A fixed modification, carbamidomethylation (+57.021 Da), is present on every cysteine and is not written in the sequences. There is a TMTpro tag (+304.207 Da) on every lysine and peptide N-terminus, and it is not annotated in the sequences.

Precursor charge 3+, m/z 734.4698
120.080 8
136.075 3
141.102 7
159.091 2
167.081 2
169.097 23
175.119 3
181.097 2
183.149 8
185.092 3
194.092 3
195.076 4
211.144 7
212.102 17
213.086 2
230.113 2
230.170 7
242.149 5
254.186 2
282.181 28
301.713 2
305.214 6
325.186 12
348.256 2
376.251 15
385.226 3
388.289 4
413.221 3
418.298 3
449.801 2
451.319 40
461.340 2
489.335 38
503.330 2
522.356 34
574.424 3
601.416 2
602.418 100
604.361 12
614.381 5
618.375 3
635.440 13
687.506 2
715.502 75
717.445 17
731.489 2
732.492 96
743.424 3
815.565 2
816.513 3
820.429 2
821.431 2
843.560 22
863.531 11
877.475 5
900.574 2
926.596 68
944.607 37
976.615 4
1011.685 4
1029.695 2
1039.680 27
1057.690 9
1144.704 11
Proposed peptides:
1. AIIIQTLPALMPLAK: 0.99
Modified residues: only the fixed ones
Theoretical neutral mass: 2200.3878 Da
Share of listed intensity explained: 84%
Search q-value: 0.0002
Protein: Cyclic AMP-dependent transcription factor ATF-6 alpha (Atf6, F6VAN0)
Order not fixed by the main ion series: P8-A9
What each peak is:
141.10,PA-28 internal
169.10,PA internal
183.15,LP-28 internal
211.14,LP internal
212.10,QT-18 internal
230.11,QT internal
242.15,IQ internal
282.18,LPA internal
305.21,intact tag
348.26,a1
376.25,b1
413.22,PALM internal
451.32,y1
461.34,a2
489.34,b2
522.36,y2
574.42,a3
602.42,b3
635.44,y3
687.51,a4
715.50,b4
732.49,y4
815.57,a5
843.56,b5
863.53,y5
926.60,b6-18
944.61,b6
976.62,y6
1029.70,a7
1039.68,b7-18
1057.69,b7
1144.70,y8

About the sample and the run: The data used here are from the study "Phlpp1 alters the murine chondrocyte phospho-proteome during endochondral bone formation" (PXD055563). Organism: Mus musculus. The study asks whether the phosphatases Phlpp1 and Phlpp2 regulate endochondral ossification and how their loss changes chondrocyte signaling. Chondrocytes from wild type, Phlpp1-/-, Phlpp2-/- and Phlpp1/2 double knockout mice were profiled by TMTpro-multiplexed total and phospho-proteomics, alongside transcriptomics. Proteolytic enzyme: trypsin. Recorded on Orbitrap Fusion Lumos.